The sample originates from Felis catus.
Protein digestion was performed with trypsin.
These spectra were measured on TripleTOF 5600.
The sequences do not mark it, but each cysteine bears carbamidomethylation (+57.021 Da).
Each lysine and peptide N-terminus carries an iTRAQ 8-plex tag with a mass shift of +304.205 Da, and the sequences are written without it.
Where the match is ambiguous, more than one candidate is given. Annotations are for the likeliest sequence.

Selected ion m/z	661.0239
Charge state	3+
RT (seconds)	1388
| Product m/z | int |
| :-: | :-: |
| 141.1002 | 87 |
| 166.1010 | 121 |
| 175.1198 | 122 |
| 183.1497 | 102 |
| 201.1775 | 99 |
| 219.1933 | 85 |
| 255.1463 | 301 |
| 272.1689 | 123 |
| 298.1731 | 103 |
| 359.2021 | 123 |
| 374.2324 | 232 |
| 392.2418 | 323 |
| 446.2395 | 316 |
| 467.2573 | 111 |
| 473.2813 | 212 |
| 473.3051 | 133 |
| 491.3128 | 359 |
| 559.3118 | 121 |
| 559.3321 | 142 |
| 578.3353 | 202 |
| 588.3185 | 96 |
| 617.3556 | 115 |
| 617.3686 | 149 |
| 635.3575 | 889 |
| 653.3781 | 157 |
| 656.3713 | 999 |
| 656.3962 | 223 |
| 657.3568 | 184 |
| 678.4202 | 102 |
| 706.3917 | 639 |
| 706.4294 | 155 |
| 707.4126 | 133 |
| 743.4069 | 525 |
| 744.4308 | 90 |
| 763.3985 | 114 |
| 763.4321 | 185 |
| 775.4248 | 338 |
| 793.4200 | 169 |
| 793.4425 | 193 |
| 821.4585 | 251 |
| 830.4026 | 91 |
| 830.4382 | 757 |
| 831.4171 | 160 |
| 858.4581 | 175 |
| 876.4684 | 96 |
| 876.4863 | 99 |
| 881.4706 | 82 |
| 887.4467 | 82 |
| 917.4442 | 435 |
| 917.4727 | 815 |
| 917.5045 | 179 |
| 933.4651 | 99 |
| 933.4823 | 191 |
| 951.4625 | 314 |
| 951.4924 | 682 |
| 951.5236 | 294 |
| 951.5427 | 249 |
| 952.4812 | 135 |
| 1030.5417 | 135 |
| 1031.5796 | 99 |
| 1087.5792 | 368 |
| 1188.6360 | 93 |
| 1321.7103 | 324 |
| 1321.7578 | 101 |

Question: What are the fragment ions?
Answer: 175.1198 = y1+ +R | 272.1689 = y2+ +P | 359.2021 = y3+ +S | 446.2395 = y4+ +S | 559.3118 = y5+ +L | 656.3713 = y6+ +P | 743.4069 = y7+ +S | 830.4382 = y8+ +S | 917.4727 = y9+ +S | 1030.5417 = y10+ +L | 1087.5792 = y11+ +G | 1188.6360 = y12+ +T | 392.2418 = b1+ +S | 491.3128 = b2+ +V | 578.3353 = b3+ +S | 635.3575 = b4+ +G | 706.3917 = b5+ +A | 793.4425 = b6+ +S | 951.4924 = b8+ +TG | 255.1463 = y2-NH3+ | 473.3051 = b2-H2O+ | 617.3556 = b4-H2O+ | 775.4248 = b6-H2O+ | 876.4684 = b7-H2O+ | 933.4823 = b8-H2O+ | 298.1731 = int. SPL

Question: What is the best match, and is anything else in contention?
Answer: SVSGASTGLSSSPLSSPR
Confidence: 99%
Close rivals: -